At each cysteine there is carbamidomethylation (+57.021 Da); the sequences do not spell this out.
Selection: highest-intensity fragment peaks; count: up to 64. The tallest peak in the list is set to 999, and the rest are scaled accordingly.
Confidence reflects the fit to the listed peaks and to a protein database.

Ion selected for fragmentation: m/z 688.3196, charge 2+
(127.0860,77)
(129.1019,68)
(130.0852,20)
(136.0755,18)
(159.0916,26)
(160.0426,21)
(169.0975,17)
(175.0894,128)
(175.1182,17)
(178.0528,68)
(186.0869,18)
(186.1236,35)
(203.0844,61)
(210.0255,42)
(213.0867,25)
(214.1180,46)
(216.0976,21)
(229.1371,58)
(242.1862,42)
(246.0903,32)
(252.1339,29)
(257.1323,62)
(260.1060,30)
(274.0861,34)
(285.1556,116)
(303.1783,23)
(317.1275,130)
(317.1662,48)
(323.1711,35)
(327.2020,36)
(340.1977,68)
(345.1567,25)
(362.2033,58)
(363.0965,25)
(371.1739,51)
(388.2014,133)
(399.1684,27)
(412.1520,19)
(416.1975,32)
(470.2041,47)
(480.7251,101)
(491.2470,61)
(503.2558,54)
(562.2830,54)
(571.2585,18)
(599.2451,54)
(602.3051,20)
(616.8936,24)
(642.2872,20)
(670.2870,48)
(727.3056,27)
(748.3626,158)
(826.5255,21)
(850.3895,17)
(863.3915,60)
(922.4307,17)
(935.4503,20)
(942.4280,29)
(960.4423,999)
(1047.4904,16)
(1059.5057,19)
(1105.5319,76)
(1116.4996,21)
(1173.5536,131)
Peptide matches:
1. AMGGVPDWAEAGSK: very high
Monoisotopic mass: 1374.6238 Da
Mass error: +0.6 ppm
Bond coverage: 9 of 13
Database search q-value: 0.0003
From protein: U3 small nucleolar RNA-associated protein 18 homolog (Utp18, Q5SSI6)
Peptide ends: one end was not made by the enzyme
Fragment ions:
129.1019  y1-H2O
130.0852  y1-NH3
159.0916  imm W
175.0894  a2
203.0844  b2
213.0867  internal PD
214.1180  internal GGV
216.0976  internal AGS
246.0903  internal MGG
260.1060  b3
317.1275  b4
345.1567  internal MGGV
362.2033  y4
388.2014  a5
399.1684  internal PDW
416.1975  b5
470.2041  internal PDWA
480.7251  y9 2+
491.2470  y5
562.2830  y6
599.2451  internal PDWAE
670.2870  internal PDWAEA
748.3626  y7
863.3915  y8
942.4280  y9-H2O
960.4423  y9
1059.5057  y10
1173.5536  y12

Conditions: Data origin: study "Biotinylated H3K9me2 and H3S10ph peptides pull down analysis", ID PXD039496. Taxon: Mus musculus. Experimental condition: strain: EGFP-SSC cell line; material: spermatogonial stem cell lysate; treatment: H3K9me2 peptide bait; time: 48 h differentiation co-culture; extract: biotin-streptavidin peptide pull-down, on-bead digest. The digesting enzyme was trypsin. The mass spectrometer was Orbitrap Fusion Lumos. Processing: isotope clusters collapsed and converted to charge 1; other peaks left as measured.